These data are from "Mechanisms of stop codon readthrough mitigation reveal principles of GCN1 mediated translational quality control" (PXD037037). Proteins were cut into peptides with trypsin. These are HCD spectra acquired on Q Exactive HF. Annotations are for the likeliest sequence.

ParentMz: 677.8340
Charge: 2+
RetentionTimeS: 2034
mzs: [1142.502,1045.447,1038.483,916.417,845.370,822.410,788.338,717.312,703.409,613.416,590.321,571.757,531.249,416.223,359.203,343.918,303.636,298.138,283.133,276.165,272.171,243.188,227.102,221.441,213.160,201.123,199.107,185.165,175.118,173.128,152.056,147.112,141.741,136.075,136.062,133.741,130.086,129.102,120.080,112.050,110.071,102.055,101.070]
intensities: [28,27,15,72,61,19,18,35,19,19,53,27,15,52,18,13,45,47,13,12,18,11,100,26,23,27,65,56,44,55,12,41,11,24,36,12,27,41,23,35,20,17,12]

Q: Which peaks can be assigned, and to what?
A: 175.118 y1; 416.223 y4; 531.249 y5; 717.312 y7; 845.370 y9; 916.417 y10; 1045.447 y11; 1142.502 y12; 571.757 y12^2; 213.160 b2; 185.165 a2; 298.138 int PEA; 102.055 imm. E

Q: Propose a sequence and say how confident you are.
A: VLPEAGAGEDSPGR
Reliability: 99%

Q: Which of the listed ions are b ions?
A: b2.